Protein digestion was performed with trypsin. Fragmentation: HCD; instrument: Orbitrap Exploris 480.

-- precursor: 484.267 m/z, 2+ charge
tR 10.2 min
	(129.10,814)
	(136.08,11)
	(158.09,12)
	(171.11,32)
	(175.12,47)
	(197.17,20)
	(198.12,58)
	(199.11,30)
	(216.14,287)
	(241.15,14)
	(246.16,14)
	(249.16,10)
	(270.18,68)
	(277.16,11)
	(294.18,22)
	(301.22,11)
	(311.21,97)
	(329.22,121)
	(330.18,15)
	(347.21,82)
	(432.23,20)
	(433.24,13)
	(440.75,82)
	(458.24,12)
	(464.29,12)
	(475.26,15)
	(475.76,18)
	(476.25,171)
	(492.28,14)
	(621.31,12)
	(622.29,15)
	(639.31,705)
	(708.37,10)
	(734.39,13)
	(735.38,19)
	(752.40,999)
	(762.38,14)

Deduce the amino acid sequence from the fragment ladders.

The precursor m/z of 484.267 at charge 2+ translates to a neutral mass of 966.519 Da.

The y ladder begins at 19.018 (water plus a proton) and is read from the C-terminus:
y1 175.12: +156.10 = R
y2 246.16: +71.04 = A
y3 347.21: +101.05 = T
y4 476.25: +129.04 = E
y5 639.31: +163.06 = Y
y6 752.40: +113.09 = L/I
Last y ion to MH+: 215.13 = a gap that could be K + S

b series, reading in from the N-terminus, initial value a proton (1.007):
b2 216.14: +215.13 = a gap that could be K + S
b3 329.22: +113.08 = L/I
b4 492.28: +163.06 = Y

From these steps alone: (215.13 Da)LYETAR. L = Leu or Ile.

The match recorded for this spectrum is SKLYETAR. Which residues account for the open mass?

215.13: SK, 215.127 by calculation
Peptide mass: 966.513 Da (calculated).

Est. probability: 99%
Explained peaks: 175.12 = y(1), 246.16 = y(2), 347.21 = y(3), 476.25 = y(4), 639.31 = y(5), 752.40 = y(6), 440.75 = y(7) 2+, 216.14 = b(2), 329.22 = b(3), 492.28 = b(4), 158.09 = y(1)-NH3, 330.18 = y(3)-NH3, 458.24 = y(4)-H2O, 621.31 = y(5)-H2O, 622.29 = y(5)-NH3, 734.39 = y(6)-H2O, 735.38 = y(6)-NH3, 432.23 = y(7)-NH3 2+, 198.12 = b(2)-H2O, 199.11 = b(2)-NH3, 311.21 = b(3)-H2O, 301.22 = a(3), 464.29 = a(4), 475.26 = precursor-H2O 2+, 249.16 = LY-CO internal, 277.16 = LY internal, 136.08 = imm Y